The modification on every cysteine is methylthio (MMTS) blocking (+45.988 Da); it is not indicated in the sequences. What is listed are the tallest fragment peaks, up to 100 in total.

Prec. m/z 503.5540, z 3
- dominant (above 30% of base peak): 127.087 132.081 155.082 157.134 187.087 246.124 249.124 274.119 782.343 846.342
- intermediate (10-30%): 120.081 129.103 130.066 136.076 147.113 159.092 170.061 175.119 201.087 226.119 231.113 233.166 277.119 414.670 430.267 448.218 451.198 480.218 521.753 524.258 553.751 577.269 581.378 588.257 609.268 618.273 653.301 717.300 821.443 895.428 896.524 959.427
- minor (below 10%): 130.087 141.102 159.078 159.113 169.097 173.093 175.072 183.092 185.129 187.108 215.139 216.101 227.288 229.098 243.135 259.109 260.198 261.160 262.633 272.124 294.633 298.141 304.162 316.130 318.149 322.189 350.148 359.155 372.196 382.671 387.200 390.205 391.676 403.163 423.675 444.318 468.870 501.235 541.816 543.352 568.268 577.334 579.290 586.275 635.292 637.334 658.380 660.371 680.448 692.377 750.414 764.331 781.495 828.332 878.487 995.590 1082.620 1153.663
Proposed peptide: SWEFLEEHM[+15.9949]ER [0.98]
Elemental formula: C66H93N17O22S
Monoisotopic mass: 1507.6402 Da
Error: -0.0 ppm
Intensity explained: 45%
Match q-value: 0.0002
From protein: Acetyl-CoA carboxylase 1 (ACC1, Q38970)
Neutral mass: 1507.640 Da
Labelled peaks: 120.081 [immonium F], 159.092 [immonium W], 175.119 [y1], 246.124 [a2], 262.633 [y4-CH4SO^2+], 274.119 [b2], 294.633 [y4^2+], 304.162 [y2], 350.148 [y5-H2O^2+], 359.155 [y5^2+], 372.196 [internal-EFL-H2O], 387.200 [y3-CH4SO], 390.205 [internal-EFL], 391.676 [y6-CH4SO^2+], 403.163 [b3], 414.670 [y6-H2O^2+], 423.675 [y6^2+], 448.218 [y7-CH4SO^2+], 451.198 [y3], 480.218 [y7^2+], 521.753 [y8-CH4SO^2+], 524.258 [y4-CH4SO], 553.751 [y8^2+], 586.275 [y9-CH4SO^2+], 588.257 [y4], 609.268 [y9-H2O^2+], 618.273 [y9^2+], 653.301 [y5-CH4SO], 717.300 [y5], 782.343 [y6-CH4SO], 828.332 [y6-H2O], 846.342 [y6], 895.428 [y7-CH4SO], 959.427 [y7]

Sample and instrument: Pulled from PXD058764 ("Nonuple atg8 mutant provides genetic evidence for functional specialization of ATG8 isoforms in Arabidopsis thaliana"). The sample originates from Arabidopsis thaliana. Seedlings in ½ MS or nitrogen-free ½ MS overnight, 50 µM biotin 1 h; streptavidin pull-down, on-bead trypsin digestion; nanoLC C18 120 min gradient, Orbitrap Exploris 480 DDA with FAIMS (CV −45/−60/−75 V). Experimental condition: strain: Col-0; material: seedlings, 7-day-old; extract: streptavidin pull-down of biotinylated proteins, on-bead trypsin digest. Digestion protease: trypsin. MS/MS on Orbitrap Exploris 480, fragmentation by HCD.